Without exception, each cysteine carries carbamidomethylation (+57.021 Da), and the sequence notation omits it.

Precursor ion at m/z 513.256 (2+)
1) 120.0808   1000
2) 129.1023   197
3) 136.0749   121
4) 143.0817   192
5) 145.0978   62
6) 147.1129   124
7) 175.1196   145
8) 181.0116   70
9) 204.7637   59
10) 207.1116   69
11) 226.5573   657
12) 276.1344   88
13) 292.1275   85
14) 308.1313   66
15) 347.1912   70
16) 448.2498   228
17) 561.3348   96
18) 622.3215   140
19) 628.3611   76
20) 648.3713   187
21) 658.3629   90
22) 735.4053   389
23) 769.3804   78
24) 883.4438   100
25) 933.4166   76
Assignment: AANFFQAEK, firm
Mods: none; Molecular formula: C47H68N12O14; From protein: Zn(2)-C6 fungal-type domain-containing protein (FOMPIDRAFT_1030155, S8ECK2); Residues: 624-632; Measured neutral mass: 1024.497 Da; Stretches of unproven order: F5-Q6, A7-E8
Ions assigned:
120.08 immonium F
129.10 y1-H2O
143.08 b2
147.11 y1
347.19 y3
622.32 y5
769.38 y6
883.44 y7

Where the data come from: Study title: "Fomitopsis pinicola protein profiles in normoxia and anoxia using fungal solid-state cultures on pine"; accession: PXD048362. Source organism: Fomitopsis pinicola. The digest was prepared with trypsin. The measurements were made on Orbitrap Exploris 480.